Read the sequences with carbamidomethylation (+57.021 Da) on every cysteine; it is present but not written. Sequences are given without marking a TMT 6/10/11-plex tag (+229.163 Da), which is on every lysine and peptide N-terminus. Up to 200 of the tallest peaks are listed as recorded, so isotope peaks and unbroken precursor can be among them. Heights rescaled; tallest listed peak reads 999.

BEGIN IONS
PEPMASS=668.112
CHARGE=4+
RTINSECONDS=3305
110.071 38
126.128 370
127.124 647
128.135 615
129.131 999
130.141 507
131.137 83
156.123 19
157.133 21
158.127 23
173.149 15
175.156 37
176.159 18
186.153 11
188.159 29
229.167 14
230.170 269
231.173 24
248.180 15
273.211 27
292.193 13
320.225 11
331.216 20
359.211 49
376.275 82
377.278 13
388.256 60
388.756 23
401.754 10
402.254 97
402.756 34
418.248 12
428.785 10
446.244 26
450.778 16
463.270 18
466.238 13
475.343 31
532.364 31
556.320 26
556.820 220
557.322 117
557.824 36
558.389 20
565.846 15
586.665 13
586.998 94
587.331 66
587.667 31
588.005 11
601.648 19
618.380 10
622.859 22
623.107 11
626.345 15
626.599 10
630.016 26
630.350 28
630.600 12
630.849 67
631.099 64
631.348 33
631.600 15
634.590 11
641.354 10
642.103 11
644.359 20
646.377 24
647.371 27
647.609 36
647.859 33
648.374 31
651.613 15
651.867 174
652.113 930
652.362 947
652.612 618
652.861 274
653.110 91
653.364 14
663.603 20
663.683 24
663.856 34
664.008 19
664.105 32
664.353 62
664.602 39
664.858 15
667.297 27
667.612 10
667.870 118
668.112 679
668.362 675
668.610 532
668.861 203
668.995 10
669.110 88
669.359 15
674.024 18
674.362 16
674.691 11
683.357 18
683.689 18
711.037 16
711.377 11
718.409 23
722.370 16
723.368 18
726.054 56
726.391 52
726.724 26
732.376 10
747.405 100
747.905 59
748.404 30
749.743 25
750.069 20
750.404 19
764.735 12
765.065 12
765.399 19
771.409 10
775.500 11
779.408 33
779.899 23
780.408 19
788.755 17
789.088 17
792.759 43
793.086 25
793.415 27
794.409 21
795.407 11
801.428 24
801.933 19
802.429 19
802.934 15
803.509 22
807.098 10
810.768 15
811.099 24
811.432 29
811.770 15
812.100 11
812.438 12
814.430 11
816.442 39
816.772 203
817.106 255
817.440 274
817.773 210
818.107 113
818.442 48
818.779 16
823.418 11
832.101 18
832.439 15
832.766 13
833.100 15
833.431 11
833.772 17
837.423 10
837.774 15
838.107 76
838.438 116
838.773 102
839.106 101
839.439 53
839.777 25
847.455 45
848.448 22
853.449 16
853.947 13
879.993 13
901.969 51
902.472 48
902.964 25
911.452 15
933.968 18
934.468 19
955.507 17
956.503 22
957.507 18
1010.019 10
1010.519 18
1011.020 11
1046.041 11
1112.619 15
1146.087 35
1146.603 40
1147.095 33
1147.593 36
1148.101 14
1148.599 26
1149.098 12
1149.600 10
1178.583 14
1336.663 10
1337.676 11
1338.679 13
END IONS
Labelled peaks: {"376.28": "y1", "475.34": "y2", "911.45": "y5", "779.41": "y9(2+)", "933.97": "y12(2+)", "359.21": "b1", "446.24": "b2", "402.25": "b3(2+)", "450.78": "b4(2+)", "556.82": "b6(2+)", "879.99": "b10(2+)", "587.00": "b10(3+)", "630.02": "b11(3+)", "683.36": "b12(3+)", "718.41": "y4-CH4SO", "847.46": "y5-CH4SO", "747.41": "y9-CH4SO(2+)", "901.97": "y12-CH4SO(2+)", "331.22": "a1", "418.25": "a2", "775.50": "a3", "652.11": "precursor-CH4SO(4+)", "663.60": "precursor-H2O(4+)", "663.86": "precursor-NH3(4+)", "668.11": "precursor(4+)", "230.17": "intact tag", "126.13": "reporter ion", "127.12": "reporter ion", "128.14": "reporter ion", "129.13": "reporter ion", "130.14": "reporter ion", "131.14": "reporter ion", "231.17": "intact tag isotope", "377.28": "y1 isotope", "402.76": "b3(2+) isotope", "557.32": "b6(2+) isotope", "557.82": "b6(2+) 2nd isotope", "587.33": "b10(3+) isotope", "587.67": "b10(3+) 2nd isotope", "588.01": "b10(3+) 3rd isotope", "630.35": "b11(3+) isotope", "652.36": "precursor-CH4SO(4+) isotope", "652.61": "precursor-CH4SO(4+) 2nd isotope", "652.86": "precursor-CH4SO(4+) 3rd isotope", "664.11": "precursor-NH3(4+) isotope", "664.35": "precursor-NH3(4+) 2nd isotope", "664.60": "precursor-NH3(4+) 3rd isotope", "668.36": "precursor(4+) isotope", "668.61": "precursor(4+) 2nd isotope", "668.86": "precursor(4+) 3rd isotope", "683.69": "b12(3+) isotope", "747.91": "y9-CH4SO(2+) isotope", "748.40": "y9-CH4SO(2+) 2nd isotope", "902.47": "y12-CH4SO(2+) isotope", "934.47": "y12(2+) isotope"}
Hits:
  ESKPPDSSKDECM[Oxidation]VK, 99%
Theoretical neutral mass: 2668.4223 Da; Bonds covered: 10 of 14

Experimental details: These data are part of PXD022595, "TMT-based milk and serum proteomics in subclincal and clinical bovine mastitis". The sample was prepared from Bos taurus. Sample conditions: material: serum. Digestion: trypsin. These spectra were measured on Q Exactive.